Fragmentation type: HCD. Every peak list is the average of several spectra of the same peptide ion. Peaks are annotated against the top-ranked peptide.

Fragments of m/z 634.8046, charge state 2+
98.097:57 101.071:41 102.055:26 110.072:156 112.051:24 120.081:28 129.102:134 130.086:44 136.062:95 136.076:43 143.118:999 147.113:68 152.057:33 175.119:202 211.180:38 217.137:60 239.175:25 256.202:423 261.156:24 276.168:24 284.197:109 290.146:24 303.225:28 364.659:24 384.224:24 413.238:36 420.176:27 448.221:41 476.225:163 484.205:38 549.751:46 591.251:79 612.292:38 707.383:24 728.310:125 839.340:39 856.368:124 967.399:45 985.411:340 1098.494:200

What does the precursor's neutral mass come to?
Computed: 1267.595 Da. Method: (m/z − 1.00728) × 2.

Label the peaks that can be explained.
175.12	y1
290.15	y2
476.23	y3
591.25	y4
728.31	y5
364.66	y5²⁺
856.37	y6
985.41	y7
1098.49	y8
549.75	y8²⁺
284.20	b2
413.24	b3
839.34	y6-NH3
420.18	y6-NH3²⁺
967.40	y7-H2O
484.21	y7-H2O²⁺
143.12	a1
256.20	a2
101.07	Q immonium
102.06	E immonium
110.07	H immonium

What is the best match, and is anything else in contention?
* (+57.02)-ILEQHDWDR [99%]

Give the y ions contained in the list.
y1, y2, y3, y4, y5, y6, y7 and y8.

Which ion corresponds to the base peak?
The peak at m/z 143.118 is a1: the first residue (I), charge 1+, minus CO.